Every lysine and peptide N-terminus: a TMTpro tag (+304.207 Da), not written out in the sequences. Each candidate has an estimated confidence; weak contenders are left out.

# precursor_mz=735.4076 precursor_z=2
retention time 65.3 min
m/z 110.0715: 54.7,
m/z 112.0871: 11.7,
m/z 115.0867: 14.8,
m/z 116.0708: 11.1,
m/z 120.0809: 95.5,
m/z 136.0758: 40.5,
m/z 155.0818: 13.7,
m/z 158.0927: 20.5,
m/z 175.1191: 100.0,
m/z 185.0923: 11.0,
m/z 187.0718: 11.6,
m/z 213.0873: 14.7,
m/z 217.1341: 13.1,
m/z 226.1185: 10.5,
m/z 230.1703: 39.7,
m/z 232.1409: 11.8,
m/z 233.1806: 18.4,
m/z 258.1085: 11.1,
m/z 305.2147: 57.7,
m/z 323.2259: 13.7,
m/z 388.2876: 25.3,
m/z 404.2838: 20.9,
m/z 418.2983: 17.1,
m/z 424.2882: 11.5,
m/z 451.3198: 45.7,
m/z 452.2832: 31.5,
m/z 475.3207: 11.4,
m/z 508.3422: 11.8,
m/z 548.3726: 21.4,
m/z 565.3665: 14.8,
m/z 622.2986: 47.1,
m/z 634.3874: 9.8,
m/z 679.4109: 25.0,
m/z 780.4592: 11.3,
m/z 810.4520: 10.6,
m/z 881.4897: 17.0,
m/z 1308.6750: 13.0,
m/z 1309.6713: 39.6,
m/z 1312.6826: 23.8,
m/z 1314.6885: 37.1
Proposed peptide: FNLMAIVSDR
Est. probability: 0.98
Not ruled out: none close
PTMs: only the fixed ones
Elemental formula: C59[13C]7H109N15[15N]2O18S
Calculated monoisotopic mass: 1468.8033 Da
Matched intensity: 37%
Bonds covered: 5 of 9
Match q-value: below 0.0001
Measured neutral mass: 1468.801 Da
Residues whose order the peaks leave open: N2-L3, I6-D9
Ions assigned: 175.1191 (y1), 120.0809 (imm F), 305.2147 (intact tag), 452.2832 (b1), 679.4109 (b3), 158.0927 (y1-NH3), 881.4897 (b5), 112.0871 (imm R-NH3), 424.2882 (a1), 810.4520 (b4)

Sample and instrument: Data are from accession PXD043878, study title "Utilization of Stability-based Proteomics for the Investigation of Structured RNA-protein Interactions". The analysed material came from Homo sapiens. Conditions of this sample: strain: LNCaP; material: nuclear lysate. Protease used: trypsin. Fragment spectra were generated by HCD and measured on Orbitrap Exploris 480.